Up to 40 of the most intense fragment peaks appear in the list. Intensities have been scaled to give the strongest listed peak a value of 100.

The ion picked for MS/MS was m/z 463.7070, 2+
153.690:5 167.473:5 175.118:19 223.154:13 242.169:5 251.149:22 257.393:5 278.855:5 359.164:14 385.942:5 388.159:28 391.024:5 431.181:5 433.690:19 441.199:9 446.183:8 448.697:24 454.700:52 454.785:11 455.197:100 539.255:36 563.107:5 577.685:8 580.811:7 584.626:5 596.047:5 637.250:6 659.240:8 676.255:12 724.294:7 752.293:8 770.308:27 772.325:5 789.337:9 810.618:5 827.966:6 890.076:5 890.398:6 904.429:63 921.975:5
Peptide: HLDYNSR with a sodium ion in place of a proton (+21.982 Da); the site is not settled (prob. 0.90)
Peak identities:
455.20: p-NH3++
454.70: p-H2O++
539.26: y_4
388.16: b_3
251.15: b_2
175.12: y_1
359.16: y_3-NH3
223.15: a_2
676.26: y_5
752.29: b_6
659.24: y_5-NH3
724.29: a_6
772.33: y_6-NH3

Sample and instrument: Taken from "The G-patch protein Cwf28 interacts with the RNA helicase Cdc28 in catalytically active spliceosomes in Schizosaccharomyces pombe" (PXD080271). Biological source: Schizosaccharomyces pombe. Conditions of this sample: strain: h- cwf28-TAP::KanMX4; genotype: Cwf28 C-terminally TAP-tagged; material: tandem affinity purification eluate from cells; treatment: bait: Cwf28-TAP; medium: YE + 5S, 32 °C; extract: tandem affinity purification, tryptic digest. Proteins were cut into peptides with trypsin. The mass spectrometer used was LTQ Orbitrap Elite, with HCD as the fragmentation method.